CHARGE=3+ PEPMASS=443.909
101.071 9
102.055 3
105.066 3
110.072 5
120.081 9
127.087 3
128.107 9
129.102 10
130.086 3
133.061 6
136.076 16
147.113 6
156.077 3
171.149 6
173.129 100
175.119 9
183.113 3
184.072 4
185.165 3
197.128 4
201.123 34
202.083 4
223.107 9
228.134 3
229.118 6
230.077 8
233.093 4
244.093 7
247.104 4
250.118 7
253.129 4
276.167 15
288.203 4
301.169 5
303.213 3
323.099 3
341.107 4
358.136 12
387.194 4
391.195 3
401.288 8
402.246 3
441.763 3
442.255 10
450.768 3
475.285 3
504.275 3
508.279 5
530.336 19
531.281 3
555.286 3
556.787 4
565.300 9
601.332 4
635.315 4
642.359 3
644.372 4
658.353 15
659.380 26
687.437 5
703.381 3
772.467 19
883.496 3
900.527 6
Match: SINDQLENLRK (99%)
PTMs: none; Chemical formula: C55H96N18O20; Explained intensity: 60%; Precursor neutral mass: 1328.705 Da; Specificity: one end was not made by the enzyme; Residues whose order the peaks leave open: S1-I2, N8-L9
Ions assigned:
a2	173.129
b2	201.123
y5	659.380
y4	530.336
y6	772.467
int. NDQ	358.136
y1-H2O	129.102
y7-NH3^2+	442.255
immonium Q	101.071
y9^2+	565.300
int. ND	230.077
int. DQ	244.093
y7	900.527
y1	147.113
y8^2+	508.279
y9-NH3^2+	556.787
int. ND-CO	202.083
immonium E	102.055
y7-H2O^2+	441.763
b2-H2O	183.113
y2	303.213
y7-NH3	883.496
y5-NH3	642.359
int. IN	228.134
y7^2+	450.768
y1-NH3	130.086

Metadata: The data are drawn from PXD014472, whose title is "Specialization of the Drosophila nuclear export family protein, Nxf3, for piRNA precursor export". Taxon: Drosophila melanogaster. The study asks how piRNA precursors from dual-strand clusters in Drosophila ovaries are exported from the nucleus, and identifies Bootlegger and Nxf3 as required factors. Nxf3 was immunoprecipitated from wild-type ovaries and its co-purifying proteins were identified by mass spectrometry. Conditions of this sample: strain: w1118; material: ovary; genotype: wild type (control); time: 3-5 days old; treatment: Nxf3 immunoprecipitation; extract: anti-Nxf3 immunoprecipitate, on-bead trypsin digest. The enzyme used for digestion was trypsin. Fragment spectra were generated by HCD and measured on Q Exactive HF.